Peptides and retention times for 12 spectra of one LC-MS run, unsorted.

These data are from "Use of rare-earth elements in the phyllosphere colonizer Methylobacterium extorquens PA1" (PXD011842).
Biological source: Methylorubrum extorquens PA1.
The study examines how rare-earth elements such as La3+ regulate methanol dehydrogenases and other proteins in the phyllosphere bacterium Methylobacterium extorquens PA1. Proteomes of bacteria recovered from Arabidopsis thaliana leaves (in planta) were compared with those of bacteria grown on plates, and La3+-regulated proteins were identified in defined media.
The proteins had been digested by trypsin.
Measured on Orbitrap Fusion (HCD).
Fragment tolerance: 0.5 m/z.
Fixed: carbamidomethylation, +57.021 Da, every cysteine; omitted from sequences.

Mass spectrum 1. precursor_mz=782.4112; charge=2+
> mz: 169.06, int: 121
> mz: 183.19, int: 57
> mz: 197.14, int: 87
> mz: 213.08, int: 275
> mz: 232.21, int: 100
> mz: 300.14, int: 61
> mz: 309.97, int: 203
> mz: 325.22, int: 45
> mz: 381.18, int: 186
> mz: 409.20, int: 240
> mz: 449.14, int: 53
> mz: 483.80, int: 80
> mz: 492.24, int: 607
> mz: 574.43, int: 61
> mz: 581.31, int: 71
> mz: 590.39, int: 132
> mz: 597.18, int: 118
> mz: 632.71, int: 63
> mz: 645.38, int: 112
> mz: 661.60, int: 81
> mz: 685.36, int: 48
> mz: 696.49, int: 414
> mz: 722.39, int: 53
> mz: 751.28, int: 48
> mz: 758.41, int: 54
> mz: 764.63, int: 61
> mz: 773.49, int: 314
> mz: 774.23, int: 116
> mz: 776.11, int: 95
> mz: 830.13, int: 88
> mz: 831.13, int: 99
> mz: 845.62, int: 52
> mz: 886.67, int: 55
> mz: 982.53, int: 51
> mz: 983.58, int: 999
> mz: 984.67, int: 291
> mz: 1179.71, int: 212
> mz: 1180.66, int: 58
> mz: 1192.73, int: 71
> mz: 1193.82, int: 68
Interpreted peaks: 983.58 = y9, 492.24 = y9 2+, 696.49 = y13 2+, 773.49 = precursor-H2O 2+, 984.67 = y9 M+1, 1179.71 = y11, 590.39 = y11 2+, 774.23 = precursor-NH3 2+, 645.38 = y6, 232.21 = y2, 581.31 = b6, 574.43 = y5, 1180.66 = y11 M+1, 886.67 = y8, 758.41 = y7
Peptide matches:
#1 TAPDPVPQIALNDGR [99%]
RT: 60.0 min

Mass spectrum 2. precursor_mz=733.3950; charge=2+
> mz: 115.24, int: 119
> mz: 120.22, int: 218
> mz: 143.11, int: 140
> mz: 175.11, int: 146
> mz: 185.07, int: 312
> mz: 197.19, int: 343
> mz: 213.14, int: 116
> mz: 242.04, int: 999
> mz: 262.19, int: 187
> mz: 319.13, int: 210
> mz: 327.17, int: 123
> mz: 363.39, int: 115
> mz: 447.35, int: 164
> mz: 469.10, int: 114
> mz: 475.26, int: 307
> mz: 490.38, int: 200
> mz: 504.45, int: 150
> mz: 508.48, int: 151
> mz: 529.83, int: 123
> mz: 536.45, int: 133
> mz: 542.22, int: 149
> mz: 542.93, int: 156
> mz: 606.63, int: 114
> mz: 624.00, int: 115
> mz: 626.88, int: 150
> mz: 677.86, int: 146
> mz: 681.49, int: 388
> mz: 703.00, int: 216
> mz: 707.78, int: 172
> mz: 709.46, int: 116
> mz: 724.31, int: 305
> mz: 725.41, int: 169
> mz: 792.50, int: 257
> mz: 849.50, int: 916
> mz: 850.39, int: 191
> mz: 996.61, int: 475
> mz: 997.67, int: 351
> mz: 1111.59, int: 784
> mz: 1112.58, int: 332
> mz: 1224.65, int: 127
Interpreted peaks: 242.04 = b3, 849.50 = y9, 1111.59 = y11, 996.61 = y10, 997.67 = y10 M+1, 1112.58 = y11 M+1, 475.26 = y5, 724.31 = precursor-H2O 2+, 792.50 = y8, 120.22 = F immonium, 319.13 = y3, 850.39 = y9 M+1, 262.19 = y2, 175.11 = y1, 143.11 = b2, 1224.65 = y12, 115.24 = a2
Peptide matches:
#1 AAVIDFGGFLGVGSR [99%]
RT: 91.3 min

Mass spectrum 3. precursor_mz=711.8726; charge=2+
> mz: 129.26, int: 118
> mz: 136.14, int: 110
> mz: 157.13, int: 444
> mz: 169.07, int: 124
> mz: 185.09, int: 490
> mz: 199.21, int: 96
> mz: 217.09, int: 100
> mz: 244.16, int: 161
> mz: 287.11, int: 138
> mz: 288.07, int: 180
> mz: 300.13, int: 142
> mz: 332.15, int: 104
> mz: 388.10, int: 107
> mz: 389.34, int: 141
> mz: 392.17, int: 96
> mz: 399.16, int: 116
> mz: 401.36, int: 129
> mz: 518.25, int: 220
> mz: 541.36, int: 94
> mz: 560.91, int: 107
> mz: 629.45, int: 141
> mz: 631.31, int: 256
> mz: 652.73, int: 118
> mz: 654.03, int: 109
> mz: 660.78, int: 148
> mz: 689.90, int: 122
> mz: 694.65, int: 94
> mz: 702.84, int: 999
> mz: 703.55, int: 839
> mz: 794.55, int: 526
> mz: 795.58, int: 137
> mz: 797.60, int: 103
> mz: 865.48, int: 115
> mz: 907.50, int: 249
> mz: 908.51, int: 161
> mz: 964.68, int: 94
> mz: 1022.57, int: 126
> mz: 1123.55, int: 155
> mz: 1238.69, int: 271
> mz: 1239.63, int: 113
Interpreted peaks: 702.84 = precursor-H2O 2+, 794.55 = y6, 185.09 = b2, 157.13 = a2, 1238.69 = y10, 631.31 = y5, 907.50 = y7, 518.25 = y4, 908.51 = y7 M+1, 1123.55 = y9, 300.13 = b3, 389.34 = y3, 629.45 = b6, 795.58 = y6 M+1, 401.36 = b4, 1022.57 = y8, 129.26 = y1-H2O, 1239.63 = y10 M+1, 136.14 = Y immonium
Peptide matches:
#1 LADTDLYIEIEK [99%]
RT: 68.7 min

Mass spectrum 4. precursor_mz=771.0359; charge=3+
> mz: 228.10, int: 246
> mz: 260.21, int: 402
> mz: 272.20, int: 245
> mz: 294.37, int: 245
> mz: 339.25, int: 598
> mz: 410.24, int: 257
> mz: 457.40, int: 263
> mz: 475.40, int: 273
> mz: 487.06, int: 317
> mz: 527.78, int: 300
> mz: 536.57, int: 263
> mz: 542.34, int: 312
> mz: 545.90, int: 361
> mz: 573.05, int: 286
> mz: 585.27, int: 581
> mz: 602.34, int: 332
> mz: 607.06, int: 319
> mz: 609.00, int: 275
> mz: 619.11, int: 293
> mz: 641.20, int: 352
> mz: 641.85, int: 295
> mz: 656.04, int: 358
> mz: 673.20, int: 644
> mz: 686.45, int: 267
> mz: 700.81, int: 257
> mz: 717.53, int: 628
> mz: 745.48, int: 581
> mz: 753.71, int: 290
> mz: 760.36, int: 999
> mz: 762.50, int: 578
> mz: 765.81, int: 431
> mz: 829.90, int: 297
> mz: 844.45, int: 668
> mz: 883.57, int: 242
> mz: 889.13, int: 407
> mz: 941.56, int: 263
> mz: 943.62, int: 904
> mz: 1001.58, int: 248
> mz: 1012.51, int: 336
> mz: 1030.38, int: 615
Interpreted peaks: 943.62 = y9, 844.45 = y8, 673.20 = b6, 1030.38 = b10, 585.27 = y6, 745.48 = y7, 260.21 = b2, 641.20 = y12 2+, 602.34 = b5, 536.57 = y10 2+, 457.40 = y4, 228.10 = y2-H2O, 883.57 = b17-H2O 2+
Peptide matches:
#1 VCQVDAGDGQPLQVVCGAPNAR [99%]
RT: 56.1 min

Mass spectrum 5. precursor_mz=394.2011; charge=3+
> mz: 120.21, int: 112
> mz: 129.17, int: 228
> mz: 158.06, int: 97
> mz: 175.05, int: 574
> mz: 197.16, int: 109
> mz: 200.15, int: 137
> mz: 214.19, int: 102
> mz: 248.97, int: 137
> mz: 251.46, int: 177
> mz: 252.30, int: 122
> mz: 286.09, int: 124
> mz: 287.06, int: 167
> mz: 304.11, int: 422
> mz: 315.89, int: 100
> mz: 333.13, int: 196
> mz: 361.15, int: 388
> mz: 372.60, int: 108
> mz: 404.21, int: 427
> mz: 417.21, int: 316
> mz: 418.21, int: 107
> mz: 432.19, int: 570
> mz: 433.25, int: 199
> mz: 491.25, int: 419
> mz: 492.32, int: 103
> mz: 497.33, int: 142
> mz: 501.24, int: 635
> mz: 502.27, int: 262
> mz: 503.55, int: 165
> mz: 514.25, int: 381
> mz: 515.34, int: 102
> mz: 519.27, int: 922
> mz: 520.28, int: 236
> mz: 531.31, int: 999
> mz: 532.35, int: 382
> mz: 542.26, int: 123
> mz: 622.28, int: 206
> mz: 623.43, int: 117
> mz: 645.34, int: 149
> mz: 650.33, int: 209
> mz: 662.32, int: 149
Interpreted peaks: 531.31 = y4, 519.27 = b5, 501.24 = b5-H2O, 175.05 = y1, 432.19 = b4, 304.11 = y2, 361.15 = b3, 532.35 = y4 M+1, 514.25 = y4-NH3, 417.21 = y3, 502.27 = b5-H2O M+1, 520.28 = b5 M+1, 129.17 = a1, 650.33 = b6, 433.25 = b4 M+1, 333.13 = a3, 287.06 = y2-NH3, 662.32 = y5, 286.09 = y2-H2O, 418.21 = y3 M+1, 214.19 = b2, 515.34 = y4-NH3 M+1, 158.06 = y1-NH3
Peptide matches:
#1 RGFASMNIER [99%]
RT: 31.4 min

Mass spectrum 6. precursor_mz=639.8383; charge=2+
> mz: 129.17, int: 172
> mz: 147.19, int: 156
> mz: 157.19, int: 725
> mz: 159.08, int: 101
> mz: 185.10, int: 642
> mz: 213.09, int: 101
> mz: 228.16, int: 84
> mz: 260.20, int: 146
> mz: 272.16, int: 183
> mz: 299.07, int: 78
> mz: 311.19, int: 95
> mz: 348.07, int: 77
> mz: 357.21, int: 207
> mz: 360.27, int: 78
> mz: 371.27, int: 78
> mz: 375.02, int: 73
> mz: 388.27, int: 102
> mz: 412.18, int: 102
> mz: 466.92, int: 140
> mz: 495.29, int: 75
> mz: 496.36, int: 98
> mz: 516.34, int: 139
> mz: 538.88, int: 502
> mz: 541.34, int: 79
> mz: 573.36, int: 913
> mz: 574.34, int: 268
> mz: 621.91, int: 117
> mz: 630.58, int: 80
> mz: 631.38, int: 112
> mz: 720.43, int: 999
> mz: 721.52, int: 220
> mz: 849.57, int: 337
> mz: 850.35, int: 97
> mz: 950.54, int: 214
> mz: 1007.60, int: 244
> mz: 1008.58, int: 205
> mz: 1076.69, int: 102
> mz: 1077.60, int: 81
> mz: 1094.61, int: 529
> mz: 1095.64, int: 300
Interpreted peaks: 720.43 = y7, 573.36 = y6, 157.19 = a2, 185.10 = b2, 1094.61 = y11, 538.88 = y11-H2O 2+, 849.57 = y8, 1095.64 = y11 M+1, 574.34 = y6 M+1, 1007.60 = y10, 721.52 = y7 M+1, 950.54 = y9, 272.16 = b3, 129.17 = y1-H2O, 147.19 = y1, 260.20 = y2, 466.92 = y9-H2O 2+, 516.34 = y5, 388.27 = y3, 412.18 = b5-H2O, 311.19 = b4-H2O, 541.34 = b6-H2O, 371.27 = y3-NH3, 495.29 = y10-H2O 2+
Peptide matches:
#1 LASGTEFGGAQLK [99%]
RT: 42.1 min

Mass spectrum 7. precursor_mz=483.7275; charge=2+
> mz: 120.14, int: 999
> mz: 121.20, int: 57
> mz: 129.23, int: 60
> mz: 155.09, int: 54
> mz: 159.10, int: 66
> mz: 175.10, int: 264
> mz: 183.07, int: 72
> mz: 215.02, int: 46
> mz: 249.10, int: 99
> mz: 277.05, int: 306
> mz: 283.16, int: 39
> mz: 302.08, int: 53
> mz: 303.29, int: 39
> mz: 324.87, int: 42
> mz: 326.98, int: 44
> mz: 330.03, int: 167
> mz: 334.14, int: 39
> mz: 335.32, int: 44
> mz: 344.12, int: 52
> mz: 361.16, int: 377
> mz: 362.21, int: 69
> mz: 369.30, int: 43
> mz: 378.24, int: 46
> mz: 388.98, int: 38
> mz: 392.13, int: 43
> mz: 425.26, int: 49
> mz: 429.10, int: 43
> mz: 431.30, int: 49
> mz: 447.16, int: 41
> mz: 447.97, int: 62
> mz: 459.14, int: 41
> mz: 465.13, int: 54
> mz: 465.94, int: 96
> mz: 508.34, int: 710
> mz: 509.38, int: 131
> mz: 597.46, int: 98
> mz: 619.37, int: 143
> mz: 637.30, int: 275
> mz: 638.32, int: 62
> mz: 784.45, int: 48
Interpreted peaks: 120.14 = F immonium, 508.34 = y3, 361.16 = y2, 637.30 = y4, 175.10 = y1, 330.03 = b3, 619.37 = y4-H2O, 509.38 = y3 M+1, 183.07 = b2, 362.21 = y2 M+1, 159.10 = W immonium, 638.32 = y4 M+1, 155.09 = a2, 302.08 = a3, 344.12 = y2-NH3, 784.45 = y5, 459.14 = b4
Peptide matches:
#1 (-17.03)-QAFEFWR [99%]
RT: 94.6 min

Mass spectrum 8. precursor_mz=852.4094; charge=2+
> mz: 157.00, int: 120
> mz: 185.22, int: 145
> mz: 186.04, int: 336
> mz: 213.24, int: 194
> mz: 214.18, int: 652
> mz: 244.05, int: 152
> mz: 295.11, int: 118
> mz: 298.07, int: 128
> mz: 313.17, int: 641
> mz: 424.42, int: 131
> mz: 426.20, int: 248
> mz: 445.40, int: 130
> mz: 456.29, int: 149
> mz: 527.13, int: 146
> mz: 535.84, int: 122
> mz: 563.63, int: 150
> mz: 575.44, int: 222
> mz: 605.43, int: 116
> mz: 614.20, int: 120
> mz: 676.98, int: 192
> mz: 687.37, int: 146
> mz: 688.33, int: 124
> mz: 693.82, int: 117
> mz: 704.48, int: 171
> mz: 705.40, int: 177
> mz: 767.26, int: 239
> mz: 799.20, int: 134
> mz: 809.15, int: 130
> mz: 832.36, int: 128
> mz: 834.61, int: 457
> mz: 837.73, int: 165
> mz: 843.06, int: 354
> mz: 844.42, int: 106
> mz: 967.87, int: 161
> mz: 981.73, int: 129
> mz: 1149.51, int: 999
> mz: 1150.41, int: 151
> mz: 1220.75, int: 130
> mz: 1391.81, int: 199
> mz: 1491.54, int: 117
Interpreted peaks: 1149.51 = y10, 214.18 = b2, 313.17 = b3, 843.06 = precursor-H2O 2+, 186.04 = a2, 426.20 = b4, 767.26 = y6, 575.44 = y10 2+, 1391.81 = y12, 705.40 = b7-H2O, 1150.41 = y10 M+1, 687.37 = y12-H2O 2+, 295.11 = b3-H2O
Peptide matches:
#1 NVVLEPATIEDMCGR [99%]
RT: 67.1 min

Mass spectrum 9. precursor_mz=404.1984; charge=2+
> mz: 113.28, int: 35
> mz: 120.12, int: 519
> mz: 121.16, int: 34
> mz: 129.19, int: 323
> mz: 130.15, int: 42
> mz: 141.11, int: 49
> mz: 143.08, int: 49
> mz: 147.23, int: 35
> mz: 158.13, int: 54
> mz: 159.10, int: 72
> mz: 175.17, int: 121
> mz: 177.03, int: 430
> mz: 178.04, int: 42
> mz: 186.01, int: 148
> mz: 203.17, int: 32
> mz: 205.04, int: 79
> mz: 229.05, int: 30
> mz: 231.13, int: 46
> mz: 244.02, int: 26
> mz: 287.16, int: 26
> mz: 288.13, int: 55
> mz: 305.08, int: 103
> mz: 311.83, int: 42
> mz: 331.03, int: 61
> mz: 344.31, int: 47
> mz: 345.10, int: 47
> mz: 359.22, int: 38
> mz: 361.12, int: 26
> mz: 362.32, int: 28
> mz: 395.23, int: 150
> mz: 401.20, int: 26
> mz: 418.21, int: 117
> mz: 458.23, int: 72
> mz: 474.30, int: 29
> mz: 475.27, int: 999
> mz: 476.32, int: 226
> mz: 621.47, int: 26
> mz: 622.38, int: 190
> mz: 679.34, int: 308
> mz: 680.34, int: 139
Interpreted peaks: 475.27 = y4, 120.12 = F immonium, 129.19 = b2, 679.34 = y6, 476.32 = y4 M+1, 622.38 = y5, 395.23 = precursor-H2O 2+, 186.01 = b3, 680.34 = y6 M+1, 175.17 = y1, 418.21 = y3, 159.10 = W immonium, 458.23 = y4-NH3, 311.83 = y5 2+, 361.12 = y2, 401.20 = y3-NH3
Peptide matches:
#1 GAGFGGWR [99%]
RT: 39.0 min

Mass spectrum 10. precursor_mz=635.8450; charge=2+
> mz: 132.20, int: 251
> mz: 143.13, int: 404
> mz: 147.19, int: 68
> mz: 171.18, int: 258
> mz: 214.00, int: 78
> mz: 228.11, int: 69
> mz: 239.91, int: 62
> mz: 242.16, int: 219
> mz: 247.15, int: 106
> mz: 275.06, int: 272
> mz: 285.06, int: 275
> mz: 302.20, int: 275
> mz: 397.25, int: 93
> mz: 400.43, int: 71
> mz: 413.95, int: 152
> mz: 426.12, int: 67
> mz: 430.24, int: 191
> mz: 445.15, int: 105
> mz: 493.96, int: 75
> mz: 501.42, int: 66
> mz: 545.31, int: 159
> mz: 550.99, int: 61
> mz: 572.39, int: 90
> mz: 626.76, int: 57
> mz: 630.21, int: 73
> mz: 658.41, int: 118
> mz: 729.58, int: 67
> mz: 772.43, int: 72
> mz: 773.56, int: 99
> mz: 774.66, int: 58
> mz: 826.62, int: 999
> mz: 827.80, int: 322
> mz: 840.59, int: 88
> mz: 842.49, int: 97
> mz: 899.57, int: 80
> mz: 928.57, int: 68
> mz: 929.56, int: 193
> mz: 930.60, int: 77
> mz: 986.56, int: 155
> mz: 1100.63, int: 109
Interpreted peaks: 826.62 = y8, 143.13 = a2, 827.80 = y8 M+1, 285.06 = b3, 171.18 = b2, 242.16 = y2-H2O, 430.24 = y4, 545.31 = y5, 986.56 = y9, 413.95 = y8 2+, 658.41 = y6, 1100.63 = y10, 445.15 = b4, 493.96 = y9 2+, 147.19 = y1, 729.58 = y7, 550.99 = y10 2+, 626.76 = precursor-H2O 2+
Peptide matches:
#1 AVNCPAIDGIIK [99%]
RT: 57.8 min

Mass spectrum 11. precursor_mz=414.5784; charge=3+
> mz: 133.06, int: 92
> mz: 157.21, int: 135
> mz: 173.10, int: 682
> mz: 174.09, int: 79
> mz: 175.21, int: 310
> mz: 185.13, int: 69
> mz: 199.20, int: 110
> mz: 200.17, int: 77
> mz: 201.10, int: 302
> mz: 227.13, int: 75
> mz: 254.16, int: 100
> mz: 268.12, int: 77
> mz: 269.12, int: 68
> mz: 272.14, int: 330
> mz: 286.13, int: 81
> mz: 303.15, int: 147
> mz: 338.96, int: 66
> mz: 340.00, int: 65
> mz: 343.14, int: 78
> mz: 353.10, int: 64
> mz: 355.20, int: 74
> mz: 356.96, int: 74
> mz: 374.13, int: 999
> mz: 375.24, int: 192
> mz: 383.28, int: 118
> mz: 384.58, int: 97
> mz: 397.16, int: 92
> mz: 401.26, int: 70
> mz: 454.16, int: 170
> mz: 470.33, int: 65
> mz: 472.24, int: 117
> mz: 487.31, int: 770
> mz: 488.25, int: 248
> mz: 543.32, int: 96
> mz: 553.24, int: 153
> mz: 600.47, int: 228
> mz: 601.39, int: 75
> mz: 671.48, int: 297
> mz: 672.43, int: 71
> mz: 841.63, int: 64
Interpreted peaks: 374.13 = y3, 487.31 = y4, 173.10 = a2, 272.14 = b3, 175.21 = y1, 201.10 = b2, 671.48 = y6, 488.25 = y4 M+1, 600.47 = y5, 375.24 = y3 M+1, 454.16 = b5-H2O, 553.24 = b6-H2O, 303.15 = y2, 383.28 = b4-H2O, 472.24 = b5, 254.16 = b3-H2O, 286.13 = b6 2+ or y2-NH3, 601.39 = y5 M+1, 672.43 = y6 M+1, 401.26 = b4, 841.63 = y8
Peptide matches:
#1 SLAEAVALIAQR [99%]
RT: 76.1 min

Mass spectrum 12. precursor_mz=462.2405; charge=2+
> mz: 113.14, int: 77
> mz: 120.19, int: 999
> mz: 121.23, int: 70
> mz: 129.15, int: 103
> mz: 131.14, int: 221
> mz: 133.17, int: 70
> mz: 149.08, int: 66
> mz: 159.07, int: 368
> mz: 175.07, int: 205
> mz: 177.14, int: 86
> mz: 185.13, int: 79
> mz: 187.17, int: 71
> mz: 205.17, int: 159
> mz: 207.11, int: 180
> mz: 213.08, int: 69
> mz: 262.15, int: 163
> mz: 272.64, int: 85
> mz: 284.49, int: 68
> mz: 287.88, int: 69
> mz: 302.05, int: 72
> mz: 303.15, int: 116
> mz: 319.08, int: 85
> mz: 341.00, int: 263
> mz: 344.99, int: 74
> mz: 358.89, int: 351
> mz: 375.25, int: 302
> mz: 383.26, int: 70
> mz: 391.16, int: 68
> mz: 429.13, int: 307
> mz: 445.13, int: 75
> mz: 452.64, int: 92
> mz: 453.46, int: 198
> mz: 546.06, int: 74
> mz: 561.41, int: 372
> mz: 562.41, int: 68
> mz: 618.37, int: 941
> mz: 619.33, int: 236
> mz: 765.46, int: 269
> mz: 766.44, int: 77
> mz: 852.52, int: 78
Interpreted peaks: 120.19 = F immonium, 618.37 = y5, 561.41 = y4, 375.25 = y3, 765.46 = y6, 619.33 = y5 M+1, 131.14 = a2, 175.07 = y1, 453.46 = precursor-H2O 2+, 262.15 = y2, 852.52 = y7, 766.44 = y6 M+1, 383.26 = y6 2+, 562.41 = y4 M+1
Peptide matches:
#1 ASFGWISR [99%]
RT: 54.4 min